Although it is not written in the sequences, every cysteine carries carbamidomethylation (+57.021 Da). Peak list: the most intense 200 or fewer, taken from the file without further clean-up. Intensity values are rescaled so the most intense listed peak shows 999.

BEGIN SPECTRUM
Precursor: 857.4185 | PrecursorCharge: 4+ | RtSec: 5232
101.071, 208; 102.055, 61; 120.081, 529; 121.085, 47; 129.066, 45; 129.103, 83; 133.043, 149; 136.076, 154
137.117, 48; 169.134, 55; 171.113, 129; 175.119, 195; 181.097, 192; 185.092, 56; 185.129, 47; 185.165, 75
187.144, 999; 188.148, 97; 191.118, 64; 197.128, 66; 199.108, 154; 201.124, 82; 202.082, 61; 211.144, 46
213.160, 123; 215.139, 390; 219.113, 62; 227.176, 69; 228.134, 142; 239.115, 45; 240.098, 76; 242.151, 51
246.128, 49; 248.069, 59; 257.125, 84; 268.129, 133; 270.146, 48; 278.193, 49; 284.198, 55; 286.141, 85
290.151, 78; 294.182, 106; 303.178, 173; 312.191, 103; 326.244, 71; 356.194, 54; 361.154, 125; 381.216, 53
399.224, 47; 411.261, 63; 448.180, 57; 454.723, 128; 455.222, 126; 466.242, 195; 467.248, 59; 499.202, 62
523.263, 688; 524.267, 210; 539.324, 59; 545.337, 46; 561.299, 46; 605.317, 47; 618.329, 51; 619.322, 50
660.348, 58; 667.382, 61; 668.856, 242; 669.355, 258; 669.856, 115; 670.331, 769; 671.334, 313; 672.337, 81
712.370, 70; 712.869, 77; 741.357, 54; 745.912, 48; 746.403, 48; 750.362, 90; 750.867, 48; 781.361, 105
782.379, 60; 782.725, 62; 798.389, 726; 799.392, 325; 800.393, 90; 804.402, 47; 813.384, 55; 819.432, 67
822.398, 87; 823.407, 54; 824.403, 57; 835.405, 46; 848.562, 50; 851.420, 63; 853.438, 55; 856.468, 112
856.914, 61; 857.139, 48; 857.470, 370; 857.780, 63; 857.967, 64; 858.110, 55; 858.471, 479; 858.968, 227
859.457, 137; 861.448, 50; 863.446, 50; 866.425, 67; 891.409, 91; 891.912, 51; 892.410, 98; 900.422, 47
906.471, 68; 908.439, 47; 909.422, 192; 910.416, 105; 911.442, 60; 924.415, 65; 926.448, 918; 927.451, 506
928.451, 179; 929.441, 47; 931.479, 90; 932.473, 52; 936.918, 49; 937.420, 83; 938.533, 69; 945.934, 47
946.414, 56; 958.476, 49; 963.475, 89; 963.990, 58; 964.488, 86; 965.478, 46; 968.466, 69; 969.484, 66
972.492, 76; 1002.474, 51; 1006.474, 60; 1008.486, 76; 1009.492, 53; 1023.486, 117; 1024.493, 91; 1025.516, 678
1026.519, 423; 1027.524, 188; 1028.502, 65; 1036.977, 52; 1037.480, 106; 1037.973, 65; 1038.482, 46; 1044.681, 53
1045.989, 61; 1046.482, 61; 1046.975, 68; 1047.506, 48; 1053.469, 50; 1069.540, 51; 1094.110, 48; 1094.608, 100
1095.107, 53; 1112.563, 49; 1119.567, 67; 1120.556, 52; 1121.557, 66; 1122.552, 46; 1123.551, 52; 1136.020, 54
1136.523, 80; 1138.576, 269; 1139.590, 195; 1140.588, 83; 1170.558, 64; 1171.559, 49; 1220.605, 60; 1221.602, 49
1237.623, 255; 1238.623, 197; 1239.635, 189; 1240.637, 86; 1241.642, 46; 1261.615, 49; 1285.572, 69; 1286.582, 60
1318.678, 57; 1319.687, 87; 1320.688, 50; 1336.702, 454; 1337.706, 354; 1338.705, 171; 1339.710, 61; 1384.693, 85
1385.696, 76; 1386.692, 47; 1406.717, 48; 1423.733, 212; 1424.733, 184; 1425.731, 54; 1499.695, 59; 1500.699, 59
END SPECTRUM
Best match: TISNGFGFKDAVFDGSSCISPTIVQQFGYQR
Posterior probability: 0.99
Mods: only the fixed ones | Chemical formula: C153H228N40O48S | Theoretical neutral mass: 3425.6350 Da | Share of listed intensity explained: 65% | Cleavages seen: 14 of 30 | From protein: RAF proto-oncogene serine/threonine-protein kinase (RAF1, P04049) | Taxon: Homo sapiens | Observed mass: 3425.645 Da | Residues whose order the peaks leave open: T1-I2, S3-V12, G15-I19, P21-I23
What each peak is:
101.07 → immonium Q
120.08 → immonium F
121.09 → immonium F M+1
133.04 → immonium C(cam)
136.08 → immonium Y
171.11 → int(AV)
175.12 → y1
181.10 → int(PT-H2O)
185.09 → int(SP)
185.17 → int(IV-CO)
187.14 → a2
188.15 → a2 M+1
197.13 → b2-H2O
199.11 → int(PT)
201.12 → int(IS)
202.08 → int(SN)
213.16 → int(IV)
215.14 → b2
228.13 → int(VQ)
248.07 → int(SC)
257.13 → int(QQ)
286.14 → int(DAV)
294.18 → int(PTI-H2O)
303.18 → y2
312.19 → int(PTI)
356.19 → int(VQQ)
361.15 → int(SCI)
399.22 → int(ISPT)
411.26 → int(PTIV)
466.24 → y3
467.25 → y3 M+1
523.26 → y4
524.27 → y4 M+1
667.38 → int(PTIVQQ)
668.86 → y11(2+)
669.36 → y11(2+) M+1
669.86 → y11(2+) M+2
670.33 → y5
671.33 → y5 M+1
672.34 → y5 M+2
712.37 → y12(2+)
712.87 → y12(2+) M+1
741.36 → b14-H2O(2+)
750.36 → b14(2+)
750.87 → b14(2+) M+1
781.36 → y6-NH3
798.39 → y6
799.39 → y6 M+1
800.39 → y6 M+2
813.38 → b16-H2O(2+)
909.42 → y7-NH3
926.45 → y7
927.45 → y7 M+1
928.45 → y7 M+2
936.92 → b18-H2O(2+)
937.42 → b18-H2O(2+) M+1
1008.49 → y8-NH3
1009.49 → y8-NH3 M+1
1025.52 → y8
1026.52 → y8 M+1
1027.52 → y8 M+2
1036.98 → b20-H2O(2+)
1037.48 → b20-H2O(2+) M+1
1037.97 → b20-H2O(2+) M+2
1038.48 → b20-H2O(2+) M+3
1136.02 → b22-H2O(2+)
1136.52 → b22-H2O(2+) M+1
1220.61 → b12-NH3
1221.60 → b12-NH3 M+1
1237.62 → b12
1238.62 → b12 M+1
1239.64 → b12 M+2
1240.64 → b12 M+3
1319.69 → y11-NH3
1320.69 → y11-NH3 M+1
1336.70 → y11
1337.71 → y11 M+1
1338.71 → y11 M+2
1339.71 → y11 M+3
1384.69 → b13
1385.70 → b13 M+1
1386.69 → b13 M+2
1406.72 → y12-NH3
1423.73 → y12
1424.73 → y12 M+1
1425.73 → y12 M+2

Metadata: Species sampled: Homo sapiens. The sample: extract: whole proteome; method: triplex SILAC (light/medium/heavy), basic reversed-phase fractionation, Q Exactive; silac mix: light DMSO, medium lenalidomide 1 uM, heavy lenalidomide 10 uM; fraction: 02. Proteins were digested with trypsin. Fragmentation by HCD.